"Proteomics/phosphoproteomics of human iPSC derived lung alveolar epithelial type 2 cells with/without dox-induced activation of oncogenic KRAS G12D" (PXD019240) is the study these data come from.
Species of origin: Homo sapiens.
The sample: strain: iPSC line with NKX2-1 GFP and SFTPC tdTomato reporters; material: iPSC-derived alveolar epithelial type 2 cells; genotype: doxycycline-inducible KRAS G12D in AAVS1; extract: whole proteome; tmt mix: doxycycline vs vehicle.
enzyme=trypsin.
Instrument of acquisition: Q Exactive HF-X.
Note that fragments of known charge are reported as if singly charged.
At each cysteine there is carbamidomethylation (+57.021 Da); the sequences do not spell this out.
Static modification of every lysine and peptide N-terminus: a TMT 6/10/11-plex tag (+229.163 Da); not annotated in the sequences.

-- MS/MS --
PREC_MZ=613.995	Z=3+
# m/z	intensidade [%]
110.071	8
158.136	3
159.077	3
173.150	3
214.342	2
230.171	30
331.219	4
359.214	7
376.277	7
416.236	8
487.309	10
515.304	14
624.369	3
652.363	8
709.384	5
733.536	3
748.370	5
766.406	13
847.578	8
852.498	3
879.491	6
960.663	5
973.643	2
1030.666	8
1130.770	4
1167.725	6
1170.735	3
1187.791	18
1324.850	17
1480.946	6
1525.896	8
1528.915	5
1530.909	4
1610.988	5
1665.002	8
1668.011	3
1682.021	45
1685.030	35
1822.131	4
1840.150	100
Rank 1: NTTSDLQKTSEGT
Confidence in the match: low
Neutral mass: 1838.963 Da
Peak assignments: y2-H2O at 159.08, tag ion at 230.17, b5 at 748.37